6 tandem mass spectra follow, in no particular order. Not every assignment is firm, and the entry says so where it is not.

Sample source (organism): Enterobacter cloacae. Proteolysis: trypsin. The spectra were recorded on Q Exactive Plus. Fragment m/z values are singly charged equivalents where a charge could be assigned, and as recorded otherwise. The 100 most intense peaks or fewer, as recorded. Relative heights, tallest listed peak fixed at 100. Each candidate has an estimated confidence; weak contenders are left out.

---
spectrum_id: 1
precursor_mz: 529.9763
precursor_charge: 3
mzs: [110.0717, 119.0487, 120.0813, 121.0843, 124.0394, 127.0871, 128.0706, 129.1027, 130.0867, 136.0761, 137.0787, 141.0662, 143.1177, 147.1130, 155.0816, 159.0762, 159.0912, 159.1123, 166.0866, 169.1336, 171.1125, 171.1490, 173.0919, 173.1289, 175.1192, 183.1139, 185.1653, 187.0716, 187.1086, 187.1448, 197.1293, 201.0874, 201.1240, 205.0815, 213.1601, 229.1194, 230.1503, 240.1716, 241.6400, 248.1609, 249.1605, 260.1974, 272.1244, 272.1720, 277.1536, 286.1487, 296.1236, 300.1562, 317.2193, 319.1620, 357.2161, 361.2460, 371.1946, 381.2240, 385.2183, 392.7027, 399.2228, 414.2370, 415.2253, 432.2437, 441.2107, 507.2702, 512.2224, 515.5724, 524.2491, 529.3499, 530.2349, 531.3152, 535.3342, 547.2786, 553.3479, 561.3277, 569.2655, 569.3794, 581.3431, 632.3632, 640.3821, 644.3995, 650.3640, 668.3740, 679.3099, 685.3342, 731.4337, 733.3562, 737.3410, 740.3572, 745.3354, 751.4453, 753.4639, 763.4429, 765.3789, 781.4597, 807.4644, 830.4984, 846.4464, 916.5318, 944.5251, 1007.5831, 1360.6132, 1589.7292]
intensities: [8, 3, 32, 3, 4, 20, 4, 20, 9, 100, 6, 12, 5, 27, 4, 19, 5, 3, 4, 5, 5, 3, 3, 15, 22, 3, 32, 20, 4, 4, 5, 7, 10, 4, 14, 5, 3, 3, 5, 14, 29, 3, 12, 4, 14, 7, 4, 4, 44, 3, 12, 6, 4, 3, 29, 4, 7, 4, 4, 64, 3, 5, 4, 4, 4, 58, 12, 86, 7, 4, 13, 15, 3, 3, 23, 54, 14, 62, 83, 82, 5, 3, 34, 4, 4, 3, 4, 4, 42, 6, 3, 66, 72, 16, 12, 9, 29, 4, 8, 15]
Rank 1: ERVPVSIYLVN[Deamidated]GIK 99%
Protein match: RNA-binding protein Hfq (hfq, A0AA42R0J7) | Stretches of unproven order: E1-R2, L9-V10
Interpreted peaks: y1 (147.11), y2 (260.20), y3 (317.22), y3++ (159.11), y4 (432.24), y6 (644.40), y7 (807.46), y9 (1007.58), b2 (286.15), b3 (385.22), b4++ (241.64), b5 (581.34), b6 (668.37), b7 (781.46), b8 (944.53), y1-H2O (129.10), y1-NH3 (130.09), y4-H2O (414.24), y4-NH3 (415.23), b6-H2O (650.36), b7-H2O (763.44), a5 (553.35), a6 (640.38), a7 (753.46), a8 (916.53), int. GI-CO (143.12), int. VP-CO (169.13), int. GI (171.11), int. SI-CO (173.13), int. SI-H2O (183.11), int. LV-CO (185.17), int. VS (187.11), int. VP (197.13), int. SI (201.12), int. LV (213.16), int. IY-CO (249.16), int. VN[Deamidated]G (272.12), int. IY (277.15), imm(Y) (136.08), imm(Y) iso1 (137.08)

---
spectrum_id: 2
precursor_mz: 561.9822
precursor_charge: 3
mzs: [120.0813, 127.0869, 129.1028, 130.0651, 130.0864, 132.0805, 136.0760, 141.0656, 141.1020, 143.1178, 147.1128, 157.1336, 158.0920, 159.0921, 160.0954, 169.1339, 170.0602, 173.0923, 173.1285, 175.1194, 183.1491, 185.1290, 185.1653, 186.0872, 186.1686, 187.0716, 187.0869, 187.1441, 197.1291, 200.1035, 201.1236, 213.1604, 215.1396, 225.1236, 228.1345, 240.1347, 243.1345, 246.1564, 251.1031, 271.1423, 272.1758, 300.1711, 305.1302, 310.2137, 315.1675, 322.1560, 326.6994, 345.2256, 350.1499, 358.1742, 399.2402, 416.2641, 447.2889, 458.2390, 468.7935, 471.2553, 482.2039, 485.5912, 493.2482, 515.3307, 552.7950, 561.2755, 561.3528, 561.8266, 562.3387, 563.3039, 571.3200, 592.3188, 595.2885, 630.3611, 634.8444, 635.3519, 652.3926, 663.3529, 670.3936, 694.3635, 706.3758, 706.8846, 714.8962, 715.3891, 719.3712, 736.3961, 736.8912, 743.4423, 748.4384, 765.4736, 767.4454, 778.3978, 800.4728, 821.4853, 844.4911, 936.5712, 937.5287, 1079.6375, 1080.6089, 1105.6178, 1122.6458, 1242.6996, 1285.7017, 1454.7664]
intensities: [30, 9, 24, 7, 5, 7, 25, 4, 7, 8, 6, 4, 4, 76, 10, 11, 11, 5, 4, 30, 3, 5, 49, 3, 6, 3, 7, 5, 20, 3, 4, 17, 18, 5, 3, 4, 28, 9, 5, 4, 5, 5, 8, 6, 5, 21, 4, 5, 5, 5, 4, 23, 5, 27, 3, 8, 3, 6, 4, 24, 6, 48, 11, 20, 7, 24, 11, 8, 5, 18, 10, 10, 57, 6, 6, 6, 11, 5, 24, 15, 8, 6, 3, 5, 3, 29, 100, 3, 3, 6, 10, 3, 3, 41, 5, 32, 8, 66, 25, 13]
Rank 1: VLWYGEK[Carbamyl]IHVAVAR 90%
Protein match: 3-deoxy-manno-octulosonate cytidylyltransferase (kdsB, A0A7H8UIM8) | Stretches of unproven order: V1-L2, G5-E6
Interpreted peaks: y1 (175.12), y2 (246.16), y3 (345.23), y4 (416.26), y5 (515.33), y6 (652.39), y6++ (326.70), y7 (765.47), y8 (936.57), y8++ (468.79), y10 (1122.65), y11 (1285.70), y12++ (736.40), b2 (213.16), b3 (399.24), b10++ (634.84), y1-NH3 (158.09), y10-NH3 (1105.62), y12-NH3 (1454.77), a2 (185.17), int. GEK[Carbamyl] (358.17), int. GEK[Carbamyl]I (471.26), imm(Y) (136.08), imm(W) (159.09), imm(W) iso1 (160.10), a2 iso1 (186.17), b10++ iso1 (635.35), y12++ iso1 (736.89)

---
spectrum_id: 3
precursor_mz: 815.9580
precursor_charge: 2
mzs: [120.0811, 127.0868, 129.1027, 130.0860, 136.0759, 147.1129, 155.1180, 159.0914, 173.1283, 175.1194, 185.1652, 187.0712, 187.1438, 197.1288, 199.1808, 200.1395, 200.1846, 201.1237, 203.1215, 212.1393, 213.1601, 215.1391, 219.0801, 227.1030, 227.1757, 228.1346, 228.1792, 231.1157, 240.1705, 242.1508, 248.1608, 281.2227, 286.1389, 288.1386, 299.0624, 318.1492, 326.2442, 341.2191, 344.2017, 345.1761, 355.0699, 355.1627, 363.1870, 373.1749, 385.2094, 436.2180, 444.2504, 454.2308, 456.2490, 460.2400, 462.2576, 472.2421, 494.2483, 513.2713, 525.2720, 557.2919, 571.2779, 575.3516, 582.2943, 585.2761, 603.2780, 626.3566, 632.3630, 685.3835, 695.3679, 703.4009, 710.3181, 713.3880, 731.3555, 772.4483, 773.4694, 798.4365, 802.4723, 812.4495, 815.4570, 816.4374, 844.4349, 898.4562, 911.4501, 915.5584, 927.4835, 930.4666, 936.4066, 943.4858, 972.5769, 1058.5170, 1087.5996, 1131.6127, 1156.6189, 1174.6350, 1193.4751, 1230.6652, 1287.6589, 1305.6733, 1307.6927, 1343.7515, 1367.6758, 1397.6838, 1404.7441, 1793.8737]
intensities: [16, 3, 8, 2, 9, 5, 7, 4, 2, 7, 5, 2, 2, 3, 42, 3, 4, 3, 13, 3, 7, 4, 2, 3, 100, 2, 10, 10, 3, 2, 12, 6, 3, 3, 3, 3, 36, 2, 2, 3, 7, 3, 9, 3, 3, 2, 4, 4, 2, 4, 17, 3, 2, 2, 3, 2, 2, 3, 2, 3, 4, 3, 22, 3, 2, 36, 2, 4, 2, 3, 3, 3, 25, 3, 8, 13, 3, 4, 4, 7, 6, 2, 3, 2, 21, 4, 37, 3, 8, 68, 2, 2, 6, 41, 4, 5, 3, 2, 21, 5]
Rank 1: ILVMSN[Deamidated]GLVAGIVDTK 99%
Stretches of unproven order: G11-I12
Interpreted peaks: y1 (147.11), y2 (248.16), y3 (363.19), y4 (462.26), y6 (632.36), y7 (703.40), y8 (802.47), y9 (915.56), y10 (972.58), y11 (1087.60), y12 (1174.64), y13 (1305.67), y14 (1404.74), b2 (227.18), b3 (326.24), y1-H2O (129.10), y1-NH3 (130.09), y3-H2O (345.18), y4-H2O (444.25), y7-H2O (685.38), y12-H2O (1156.62), y13-H2O (1287.66), a2 (199.18), int. LV-CO (185.17), int. VM-CO (203.12), int. LV (213.16), int. MS (219.08), int. VAG (228.13), int. VM (231.12), int. AGI (242.15), int. N[Deamidated]GL (286.14), int. VMS (318.15), int. GLVA (341.22), int. LVM (344.20), int. SN[Deamidated]GL (373.17), int. N[Deamidated]GLV (385.21), a2 iso1 (200.18), b2 iso1 (228.18)

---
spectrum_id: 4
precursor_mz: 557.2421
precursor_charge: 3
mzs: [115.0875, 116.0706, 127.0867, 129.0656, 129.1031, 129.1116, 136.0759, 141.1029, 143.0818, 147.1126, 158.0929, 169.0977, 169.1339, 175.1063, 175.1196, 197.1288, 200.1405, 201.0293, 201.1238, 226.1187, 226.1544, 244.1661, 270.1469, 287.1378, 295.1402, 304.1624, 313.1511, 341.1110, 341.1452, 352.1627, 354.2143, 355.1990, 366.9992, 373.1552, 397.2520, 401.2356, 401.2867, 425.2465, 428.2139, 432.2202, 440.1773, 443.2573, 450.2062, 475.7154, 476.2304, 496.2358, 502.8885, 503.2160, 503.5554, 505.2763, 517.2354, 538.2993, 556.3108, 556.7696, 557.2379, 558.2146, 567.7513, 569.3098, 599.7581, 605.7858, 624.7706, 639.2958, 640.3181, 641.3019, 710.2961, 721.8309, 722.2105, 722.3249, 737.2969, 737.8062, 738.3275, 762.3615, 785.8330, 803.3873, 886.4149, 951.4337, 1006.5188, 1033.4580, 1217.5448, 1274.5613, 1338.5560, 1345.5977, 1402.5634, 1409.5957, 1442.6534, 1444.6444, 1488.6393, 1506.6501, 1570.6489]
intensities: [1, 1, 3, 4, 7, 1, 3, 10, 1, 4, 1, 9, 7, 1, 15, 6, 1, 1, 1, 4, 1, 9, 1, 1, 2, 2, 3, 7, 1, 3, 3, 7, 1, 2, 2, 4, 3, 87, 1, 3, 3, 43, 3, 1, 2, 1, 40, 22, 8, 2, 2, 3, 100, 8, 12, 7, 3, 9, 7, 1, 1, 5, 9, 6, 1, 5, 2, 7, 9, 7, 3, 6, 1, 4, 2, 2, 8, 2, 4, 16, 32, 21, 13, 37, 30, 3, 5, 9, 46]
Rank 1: VPAGMTM[Dioxidation]M[Oxidation]YHAQER 55% / VPAGM[Dioxidation]TMM[Oxidation]YHAQER 30%
The site of the modification is ambiguous.
Interpreted peaks, taking the likeliest candidate: y1 (175.12), y2 (304.16), y3 (432.22), y5 (640.32), y6 (803.39), y7++ (475.72), y11 (1402.56), y12++ (737.30), y13 (1570.65), y13++ (785.83), b2 (197.13), y1-NH3 (158.09), y2-NH3 (287.14), y7-CH4SO (886.41), y11-CH4SO (1338.56), y12-CH4SO (1409.60), y13-CH4SO (1506.65), a2 (169.13), imm(Y) (136.08)

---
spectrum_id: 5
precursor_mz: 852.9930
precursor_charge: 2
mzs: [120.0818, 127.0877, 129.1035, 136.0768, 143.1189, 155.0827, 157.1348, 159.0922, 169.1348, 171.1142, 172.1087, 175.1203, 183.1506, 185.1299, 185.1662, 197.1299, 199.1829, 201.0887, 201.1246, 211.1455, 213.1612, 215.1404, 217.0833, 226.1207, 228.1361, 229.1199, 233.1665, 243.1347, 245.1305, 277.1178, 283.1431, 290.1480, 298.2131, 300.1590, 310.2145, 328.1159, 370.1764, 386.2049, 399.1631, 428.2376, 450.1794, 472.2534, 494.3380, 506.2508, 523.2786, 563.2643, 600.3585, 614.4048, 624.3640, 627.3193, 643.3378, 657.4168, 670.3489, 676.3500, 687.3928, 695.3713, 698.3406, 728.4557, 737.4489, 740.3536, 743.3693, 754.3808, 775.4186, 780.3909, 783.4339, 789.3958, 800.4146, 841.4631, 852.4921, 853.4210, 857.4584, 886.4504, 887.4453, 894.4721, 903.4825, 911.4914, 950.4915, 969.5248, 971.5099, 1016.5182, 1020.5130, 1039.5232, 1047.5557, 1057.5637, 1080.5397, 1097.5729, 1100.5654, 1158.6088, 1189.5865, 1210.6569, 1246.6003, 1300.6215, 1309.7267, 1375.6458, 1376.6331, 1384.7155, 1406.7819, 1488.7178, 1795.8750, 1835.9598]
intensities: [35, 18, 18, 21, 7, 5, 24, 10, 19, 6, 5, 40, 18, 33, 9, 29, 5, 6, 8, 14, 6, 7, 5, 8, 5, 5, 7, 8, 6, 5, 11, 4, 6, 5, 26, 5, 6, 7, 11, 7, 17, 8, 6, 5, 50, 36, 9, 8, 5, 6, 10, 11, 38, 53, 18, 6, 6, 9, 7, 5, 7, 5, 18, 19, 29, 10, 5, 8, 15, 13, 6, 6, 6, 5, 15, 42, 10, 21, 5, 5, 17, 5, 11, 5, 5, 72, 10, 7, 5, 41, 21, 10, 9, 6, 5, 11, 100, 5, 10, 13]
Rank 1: AILPVLWQLFPNHR with an M+1 precursor 99%
Stretches of unproven order: A1-I2, P11-H13
Interpreted peaks: y1 (175.12), y4 (523.28), y5 (670.35), y6 (783.43), y7 (911.49), y8 (1097.57), y9 (1210.66), y10 (1309.73), y11 (1406.78), b2 (185.13), b3 (298.21), b5 (494.34), y4-NH3 (506.25), y7-NH3 (894.47), y8-NH3 (1080.54), a2 (157.13), p++ (852.49), int. LPV (310.21), imm(F) (120.08), imm(W) (159.09)

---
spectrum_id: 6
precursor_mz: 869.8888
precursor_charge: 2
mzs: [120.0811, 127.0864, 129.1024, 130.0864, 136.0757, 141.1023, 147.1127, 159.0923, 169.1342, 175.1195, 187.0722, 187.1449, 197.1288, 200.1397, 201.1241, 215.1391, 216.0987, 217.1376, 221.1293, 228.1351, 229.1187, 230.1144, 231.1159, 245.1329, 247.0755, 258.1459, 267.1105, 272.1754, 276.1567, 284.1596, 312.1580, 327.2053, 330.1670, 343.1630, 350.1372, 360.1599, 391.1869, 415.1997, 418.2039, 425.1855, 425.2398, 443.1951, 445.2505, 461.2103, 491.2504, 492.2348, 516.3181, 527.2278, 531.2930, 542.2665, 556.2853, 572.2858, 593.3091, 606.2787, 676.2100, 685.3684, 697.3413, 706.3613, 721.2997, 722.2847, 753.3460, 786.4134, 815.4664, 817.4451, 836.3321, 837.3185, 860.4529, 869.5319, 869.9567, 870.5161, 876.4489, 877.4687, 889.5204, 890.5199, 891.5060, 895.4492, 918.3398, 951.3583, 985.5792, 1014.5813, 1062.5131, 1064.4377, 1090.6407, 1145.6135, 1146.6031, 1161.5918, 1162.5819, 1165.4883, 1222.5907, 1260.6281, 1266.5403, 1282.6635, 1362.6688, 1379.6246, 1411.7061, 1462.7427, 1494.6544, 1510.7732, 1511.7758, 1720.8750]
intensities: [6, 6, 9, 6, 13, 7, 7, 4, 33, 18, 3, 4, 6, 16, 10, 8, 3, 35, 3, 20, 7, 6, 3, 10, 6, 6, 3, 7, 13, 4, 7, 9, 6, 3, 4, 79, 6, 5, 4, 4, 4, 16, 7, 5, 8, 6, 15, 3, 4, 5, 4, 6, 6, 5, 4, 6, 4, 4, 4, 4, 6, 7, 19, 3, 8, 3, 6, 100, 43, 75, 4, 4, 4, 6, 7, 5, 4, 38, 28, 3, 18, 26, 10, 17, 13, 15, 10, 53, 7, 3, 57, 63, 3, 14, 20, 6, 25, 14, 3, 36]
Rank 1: LMDLTTLN[Deamidated]DDDTNEK 75% / LMDLTTLNDDDTN[Deamidated]EK 20%
The site of the modification is ambiguous.
Interpreted peaks, taking the likeliest candidate: y1 (147.11), y2 (276.16), y4 (491.25), y5 (606.28), y6 (721.30), y7 (836.33), y8 (951.36), y9 (1064.44), y10 (1165.49), y11 (1266.54), y12 (1379.62), y13 (1494.65), b2 (245.13), b3 (360.16), y1-H2O (129.10), y1-NH3 (130.09), y2-H2O (258.15), b5-H2O (556.29), a2 (217.14), int. DLT-H2O (312.16), int. DLT (330.17), int. MDLT (461.21)